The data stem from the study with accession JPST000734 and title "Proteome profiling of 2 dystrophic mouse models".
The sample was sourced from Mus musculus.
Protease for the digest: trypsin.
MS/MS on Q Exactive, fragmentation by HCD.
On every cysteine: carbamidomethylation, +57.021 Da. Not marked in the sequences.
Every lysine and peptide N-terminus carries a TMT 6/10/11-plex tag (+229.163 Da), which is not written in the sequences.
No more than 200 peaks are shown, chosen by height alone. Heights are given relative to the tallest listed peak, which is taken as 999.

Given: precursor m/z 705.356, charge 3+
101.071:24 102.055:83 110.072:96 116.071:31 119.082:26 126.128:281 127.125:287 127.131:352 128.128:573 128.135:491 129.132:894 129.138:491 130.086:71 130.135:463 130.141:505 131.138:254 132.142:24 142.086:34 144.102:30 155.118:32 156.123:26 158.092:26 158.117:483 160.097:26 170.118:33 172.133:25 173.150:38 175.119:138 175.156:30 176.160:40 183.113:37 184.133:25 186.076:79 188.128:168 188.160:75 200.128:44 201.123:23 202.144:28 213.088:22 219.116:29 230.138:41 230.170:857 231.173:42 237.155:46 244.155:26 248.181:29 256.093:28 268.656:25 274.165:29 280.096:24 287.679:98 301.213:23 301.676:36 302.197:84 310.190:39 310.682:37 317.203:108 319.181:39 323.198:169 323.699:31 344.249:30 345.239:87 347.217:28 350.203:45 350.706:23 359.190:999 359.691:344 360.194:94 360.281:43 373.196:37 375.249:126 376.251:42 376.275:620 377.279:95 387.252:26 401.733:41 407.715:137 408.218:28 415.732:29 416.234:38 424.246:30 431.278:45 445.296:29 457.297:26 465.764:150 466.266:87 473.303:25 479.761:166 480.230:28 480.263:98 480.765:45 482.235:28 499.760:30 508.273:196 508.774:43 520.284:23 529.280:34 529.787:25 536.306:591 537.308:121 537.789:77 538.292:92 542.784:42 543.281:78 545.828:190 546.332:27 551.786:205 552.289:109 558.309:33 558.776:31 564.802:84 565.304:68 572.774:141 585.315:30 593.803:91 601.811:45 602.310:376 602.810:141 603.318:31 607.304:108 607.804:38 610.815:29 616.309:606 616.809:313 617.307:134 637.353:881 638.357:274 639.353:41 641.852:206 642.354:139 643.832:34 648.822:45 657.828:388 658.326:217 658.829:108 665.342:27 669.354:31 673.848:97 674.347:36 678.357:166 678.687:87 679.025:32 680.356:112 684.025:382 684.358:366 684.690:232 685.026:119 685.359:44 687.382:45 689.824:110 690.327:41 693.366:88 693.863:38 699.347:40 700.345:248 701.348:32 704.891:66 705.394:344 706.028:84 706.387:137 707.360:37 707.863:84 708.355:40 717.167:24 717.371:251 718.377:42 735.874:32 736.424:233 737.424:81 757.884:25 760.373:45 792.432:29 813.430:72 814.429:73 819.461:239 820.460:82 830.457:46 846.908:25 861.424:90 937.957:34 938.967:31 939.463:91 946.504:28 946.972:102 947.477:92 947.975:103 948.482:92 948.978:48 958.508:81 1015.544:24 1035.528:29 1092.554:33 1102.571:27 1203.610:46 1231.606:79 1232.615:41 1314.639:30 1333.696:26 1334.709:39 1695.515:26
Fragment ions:
y1 +K	376.275
y2 +C	536.306
y2 2+	268.656
y3 +T	637.353
y3 2+	319.181
y4 +V	736.424
y10 2+	699.347
b1 +S	317.203
b2 +R	473.303
b2 2+	237.155
b3 2+ +E	301.676
b4 +D	717.371
b4 2+	359.190
b5 +I	830.457
b5 2+	415.732
b6 +Q	958.508
b6 2+	479.761
b7 +G	1015.544
b7 2+	508.273
b8 +S	1102.571
b8 2+	551.786
b9 +E	1231.606
b9 2+	616.309
b10 2+ +M(+15.99)	689.824
y5-CH4SO	819.461
y7-CH4SO	1035.528
y8-CH4SO	1092.554
y10-CH4SO	1333.696
b3-NH3	585.315
b4-NH3	700.345
b5-NH3	813.430
b7-NH3 2+	499.760
b8-H2O 2+	542.784
b9-H2O 2+	607.304
b10-CH4SO	1314.639
a9	1203.610
prec-CH4SO 3+	684.025
internal VT-H2O	183.113
internal VT	201.123
Imm-Q	101.071
Imm-E	102.055
intact tag	230.170
reporter ion	126.128
reporter ion	127.125
reporter ion	127.131
reporter ion	128.128
reporter ion	128.135
reporter ion	129.132
reporter ion	129.138
reporter ion	130.135
reporter ion	130.141
reporter ion	131.138
reporter ion 13C	132.142
intact tag 13C	231.173
b4 2+ 13C	359.691
b4 2+ 13C2	360.194
y1 13C	377.279
b6 2+ 13C	480.263
b6 2+ 13C2	480.765
b7 2+ 13C	508.774
y2 13C	537.308
b8 2+ 13C	552.289
b9-H2O 2+ 13C	607.804
b9 2+ 13C	616.809
b9 2+ 13C2	617.307
y3 13C	638.357
prec-CH4SO 3+ 13C	684.358
prec-CH4SO 3+ 13C2	684.690
prec-CH4SO 3+ 13C3	685.026
b10 2+ 13C	690.327
b4-NH3 13C	701.348
b4 13C	718.377
y4 13C	737.424
b5-NH3 13C	814.429
y5-CH4SO 13C	820.460
b9 13C	1232.615
y10-CH4SO 13C	1334.709
Top hit: SREDIQGSEM(+15.99)VTCK 0.99
Modified residues: oxidation on M10
Explained intensity: 64%
Source protein: Gigaxonin (Gan, Q8CA72)
Organism: Mus musculus
Observed mass: 2113.046 Da
Stretches of unproven order: none